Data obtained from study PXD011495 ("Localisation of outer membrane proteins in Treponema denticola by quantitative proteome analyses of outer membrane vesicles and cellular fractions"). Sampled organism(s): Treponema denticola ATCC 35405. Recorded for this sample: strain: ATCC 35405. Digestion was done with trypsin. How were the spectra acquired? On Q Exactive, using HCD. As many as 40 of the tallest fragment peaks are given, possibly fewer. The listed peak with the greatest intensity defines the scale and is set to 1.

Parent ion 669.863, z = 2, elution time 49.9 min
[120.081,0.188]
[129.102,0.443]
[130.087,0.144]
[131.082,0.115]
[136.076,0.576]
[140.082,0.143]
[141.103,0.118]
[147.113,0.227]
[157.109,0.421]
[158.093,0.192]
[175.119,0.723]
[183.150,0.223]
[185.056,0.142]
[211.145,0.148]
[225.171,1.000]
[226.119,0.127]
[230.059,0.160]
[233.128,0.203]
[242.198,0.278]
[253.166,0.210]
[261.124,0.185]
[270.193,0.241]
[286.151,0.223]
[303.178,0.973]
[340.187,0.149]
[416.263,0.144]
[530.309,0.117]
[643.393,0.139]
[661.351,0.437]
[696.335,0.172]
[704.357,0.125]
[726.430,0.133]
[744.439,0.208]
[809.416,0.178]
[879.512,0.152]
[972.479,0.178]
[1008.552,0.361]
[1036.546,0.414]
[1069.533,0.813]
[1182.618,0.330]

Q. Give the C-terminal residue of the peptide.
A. Arginine, R.

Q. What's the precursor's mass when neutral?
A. Result 1337.711 Da; calc: (m/z − 1.00728) × 2.

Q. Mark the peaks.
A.
m/z 175.12: y1
m/z 303.18: y2
m/z 696.34: y5
m/z 809.42: y6
m/z 972.48: y7
m/z 1069.53: y8
m/z 1182.62: y9
m/z 270.19: b2
m/z 530.31: b4
m/z 643.39: b5
m/z 744.44: b6
m/z 1036.55: b8
m/z 157.11: y1-18
m/z 158.09: y1-17
m/z 286.15: y2-17
m/z 253.17: b2-17
m/z 726.43: b6-18
m/z 242.20: a2
m/z 1008.55: a8
m/z 661.35: prec-17^2+
m/z 183.15: internal LP-28
m/z 211.15: internal LP
m/z 233.13: internal PY-28
m/z 261.12: internal PY
m/z 136.08: Y immonium

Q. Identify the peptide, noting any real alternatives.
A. RLPYLTYEQR
Conf.: 99%

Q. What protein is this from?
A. phosphoenolpyruvate mutase (TDE_1413, Q73MU4), residues 46 to 55.